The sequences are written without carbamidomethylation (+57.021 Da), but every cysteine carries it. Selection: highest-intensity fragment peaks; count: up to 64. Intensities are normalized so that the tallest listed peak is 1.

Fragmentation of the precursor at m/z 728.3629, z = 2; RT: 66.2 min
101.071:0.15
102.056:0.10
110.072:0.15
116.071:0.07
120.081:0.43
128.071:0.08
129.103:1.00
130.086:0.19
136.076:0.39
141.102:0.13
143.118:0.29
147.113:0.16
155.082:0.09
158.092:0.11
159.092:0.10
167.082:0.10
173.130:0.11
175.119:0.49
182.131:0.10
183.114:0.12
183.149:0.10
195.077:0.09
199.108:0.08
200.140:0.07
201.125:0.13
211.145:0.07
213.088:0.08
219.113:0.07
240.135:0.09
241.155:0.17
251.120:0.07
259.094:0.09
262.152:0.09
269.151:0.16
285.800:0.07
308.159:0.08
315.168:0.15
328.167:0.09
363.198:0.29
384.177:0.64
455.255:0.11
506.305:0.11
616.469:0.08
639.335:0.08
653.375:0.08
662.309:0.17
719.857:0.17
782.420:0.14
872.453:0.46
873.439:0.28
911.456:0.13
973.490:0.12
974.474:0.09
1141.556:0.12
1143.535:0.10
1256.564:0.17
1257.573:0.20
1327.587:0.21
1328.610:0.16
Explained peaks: 175.119 = y1 +R | 506.305 = y4 +LAF | 653.375 = y5 +F | 782.420 = y6 +E | 911.456 = y7 +E | 1141.556 = y9 +TE | 1256.564 = y10 +D | 200.140 = b2 +KA | 315.168 = b3 +D | 158.092 = y1-NH3 | 182.131 = b2-H2O | 183.114 = b2-NH3 | 719.857 = precursor-NH3++ | 102.056 = immonium E | 120.081 = immonium F | 1257.573 = y10 isotope
Leading candidate: KADTEEEFLAFR
Confidence in the match: 0.99
PTMs: none | Monoisotopic mass: 1454.7042 Da | Share of listed intensity explained: 27% | Bond coverage: 7 of 11 | From protein: Proliferation marker protein Ki-67 (MKI67, P46013) | Neutral mass: 1454.711 Da | Order not shown by the fragments: K1-A2, T4-E5, L9-F11

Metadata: Organisms in this study: Escherichia coli and Homo sapiens. The study presents Orthogonal Organic Phase Separation (OOPS), a method that enriches RNA-binding proteins from the interface of an acid guanidinium-phenol-chloroform extraction, for proteomics. It is applied to human cell lines and E. coli, including UV-crosslinked versus non-crosslinked samples and a cell-cycle arrest model. Experimental condition: strain: HEK-293; material: cells; method: Q Exactive, data-dependent HCD, unlabeled. Proteolytic enzyme: trypsin. MS2 fragmentation method: HCD.